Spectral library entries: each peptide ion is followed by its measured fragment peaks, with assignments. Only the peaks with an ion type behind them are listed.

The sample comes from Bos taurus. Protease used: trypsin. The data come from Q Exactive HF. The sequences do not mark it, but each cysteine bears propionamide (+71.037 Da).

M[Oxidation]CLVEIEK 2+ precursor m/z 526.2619
84.045 19 [E-H2O immonium]
84.081 34 [K-NH3 immonium]
86.097 100 [L/I immonium]
102.055 21 [E immonium]
129.102 43 [y1-H2O]
130.086 19 [y1-NH3]
147.113 43 [y1]
258.143 7 [y2-H2O]
276.156 11 [y2]
294.093 12 [a2]
322.087 14 [b2]
342.202 8 [LVE internal]
389.237 11 [y3]
435.170 13 [b3]
494.260 25 [precursor-CH4SO²⁺]
518.281 9 [y4]
617.347 23 [y5]
730.430 21 [y6]
Confidence: 0.99

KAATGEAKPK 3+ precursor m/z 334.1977
70.066 7 [P immonium]
74.060 8 [y1²⁺]
84.045 10 [E-H2O immonium]
84.081 100 [K-NH3 immonium]
101.108 4 [a1]
102.055 30 [E immonium]
115.087 9 [AA-CO internal]
129.102 62 [y1-H2O]
130.086 7 [y1-NH3]
143.081 9 [AA internal]
145.097 5 [AT-CO internal]
147.113 10 [y1]
159.076 4 [TG internal]
173.092 3 [AT internal]
177.610 3 [b4-H2O²⁺]
183.113 3 [b2-NH3]
187.071 4 [GE internal]
200.139 8 [b2]
222.152 14 [y4²⁺]
226.154 13 [y2-H2O]
227.138 3 [y2-NH3]
244.165 38 [y2]
254.150 4 [b3-NH3]
271.175 3 [b3]
277.669 6 [y5-H2O²⁺]
328.522 19 [precursor-NH3³⁺]
354.212 6 [b4-H2O]
356.702 4 [y7-H2O²⁺]
359.157 3 [ATGE internal]
365.707 10 [y7²⁺]
392.220 4 [y8-H2O²⁺]
401.225 2 [y8²⁺]
412.223 5 [b5-NH3]
427.739 4 [b9²⁺]
429.245 7 [b5]
436.745 6 [y9²⁺]
443.296 16 [y4]
541.260 3 [b6-NH3]
558.285 4 [b6]
572.340 4 [y5]
611.344 2 [y6-H2O]
629.359 12 [y6]
730.405 6 [y7]
Confidence: 0.99

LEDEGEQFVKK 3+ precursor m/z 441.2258
101.071 16 [Q immonium]
101.107 5 [K immonium]
102.055 54 [E immonium]
120.080 15 [F immonium]
129.102 80 [y1-H2O]
130.086 26 [y1-NH3]
147.113 51 [y1]
159.077 5 [EG-CO internal]
187.071 25 [EG internal]
215.139 100 [a2]
217.082 56 [ED-CO internal]
227.066 22 [ED-H2O internal]
228.170 12 [VK internal]
243.134 35 [b2]
245.076 41 [ED internal]
257.197 15 [y2-H2O]
275.207 50 [y2]
302.098 10 [DEG internal]
315.129 9 [GEQ internal]
316.695 7 [y5-NH3²⁺]
358.161 7 [b3]
374.276 13 [y3]
381.219 5 [y6-NH3²⁺]
418.237 22 [y7²⁺]
462.199 7 [GEQF internal]
473.751 26 [y8-H2O²⁺]
482.756 14 [y8²⁺]
521.347 26 [y4]
540.274 31 [y9²⁺]
540.774 33 [y9²⁺ M+1]
595.785 28 [y10-H2O²⁺]
596.288 31 [y10-NH3²⁺]
604.792 12 [y10²⁺]
605.292 15 [y10²⁺ M+1]
632.374 13 [y5-NH3]
649.406 20 [y5]
778.456 5 [y6]
818.446 7 [y7-NH3]
835.469 43 [y7]
964.507 7 [y8]
1079.533 5 [y9]
Confidence: 0.99

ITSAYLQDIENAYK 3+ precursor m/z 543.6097
129.102 28 [y1-H2O]
130.086 16 [y1-NH3]
136.075 93 [Y immonium]
147.113 32 [y1]
187.144 40 [a2]
197.128 11 [b2-H2O]
201.123 31 [DI-CO internal]
215.139 39 [b2]
229.118 15 [DI internal]
242.114 18 [TSA-H2O internal]
242.149 13 [LQ internal]
244.092 26 [QD internal]
249.159 19 [YL-CO internal]
260.124 16 [TSA internal]
277.153 12 [YL internal]
284.159 17 [b3-H2O]
297.120 9 [ENA-H2O internal]
310.176 43 [y2]
315.129 16 [ENA internal]
322.139 33 [SAY internal]
355.198 26 [b4-H2O]
357.177 20 [LQD internal]
373.209 22 [b4]
381.212 15 [y3]
423.185 37 [TSAY internal]
435.223 9 [SAYL internal]
481.731 16 [y8-H2O²⁺]
495.254 38 [y4]
508.276 35 [a5]
518.259 39 [b5-H2O]
536.271 61 [b5]
606.283 20 [y5-H2O]
624.297 86 [y5]
631.339 9 [b6-H2O]
649.352 11 [b6]
737.381 41 [y6]
852.405 100 [y7]
892.441 8 [b8]
963.444 40 [y8-NH3]
980.465 23 [y8]
1093.553 12 [y9]
Confidence: 0.99

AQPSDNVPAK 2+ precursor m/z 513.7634
72.081 34 [V immonium]
84.045 13 [Q-NH3 immonium]
84.081 32 [K-NH3 immonium]
87.056 7 [N immonium]
101.071 7 [Q immonium]
129.102 33 [y1-H2O]
130.086 19 [y1-NH3]
147.113 39 [y1]
157.097 9 [PS-CO internal]
169.097 11 [PA internal]
172.106 9 [a2]
183.076 92 [b2-NH3]
185.092 12 [PS internal]
200.102 100 [b2]
214.118 8 [NV internal]
218.150 8 [y2]
300.117 9 [PSD internal]
315.202 60 [y3]
414.161 13 [PSDN internal]
414.215 99 [y8²⁺]
414.275 9 [y4]
528.310 11 [y5]
643.335 9 [y6]
730.375 25 [y7]
827.424 77 [y8]
Confidence: 0.99